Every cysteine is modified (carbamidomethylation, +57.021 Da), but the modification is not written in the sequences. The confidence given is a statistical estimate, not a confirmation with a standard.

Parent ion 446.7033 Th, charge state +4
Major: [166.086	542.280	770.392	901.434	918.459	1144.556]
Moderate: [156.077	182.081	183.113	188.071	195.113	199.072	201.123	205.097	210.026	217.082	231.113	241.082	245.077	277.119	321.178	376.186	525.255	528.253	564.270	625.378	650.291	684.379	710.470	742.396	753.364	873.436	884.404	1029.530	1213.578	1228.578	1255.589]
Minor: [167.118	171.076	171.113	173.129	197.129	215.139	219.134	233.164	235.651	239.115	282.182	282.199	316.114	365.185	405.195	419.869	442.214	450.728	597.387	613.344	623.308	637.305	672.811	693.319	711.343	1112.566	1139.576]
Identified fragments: 166.086: y1, 542.280: b5, 321.178: b6(2+), 770.392: b7, 901.434: b8, 1029.530: b9, 1144.556: b10, 637.305: b11(2+), 277.119: y2-H2O, 525.255: b5-NH3, 753.364: b7-NH3, 884.404: b8-NH3, 442.214: b8-H2O(2+), 564.270: b10-NH3(2+), 1255.589: b11-H2O, 742.396: a7, 873.436: a8, 199.072: int. ES-H2O, 217.082: int. ES, 245.077: int. DE
Peptide: RGRGDVEMKDEESEF 99%
Mods: none; Molecular formula: C72H114N22O29S; Precursor error: -0.1 ppm; Cleavages seen: 8 of 14; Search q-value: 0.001; From protein: WD_REPEATS_REGION domain-containing protein (pwp-1, Q9NAQ2); Position in protein: 65-79; Organism: Caenorhabditis elegans; Measured neutral mass: 1782.784 Da; Residues the ladder does not order: R1-D5, E12-E14

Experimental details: The sample was taken from Caenorhabditis elegans. The sample: strain: syp-4::ha(ie29); gfp::cosa-1(meIs8); genotype: HA-tagged SYP-4, GFP-tagged COSA-1; material: meiotic nuclei from germline; time: young adult (48 hours after L1); medium: peptone-enriched nematode growth medium with E. coli OP50; treatment: bait: anti-HA antibody (SYP-4::HA); extract: anti-HA immunoprecipitation, in-gel digestion. Digested with chymotrypsin.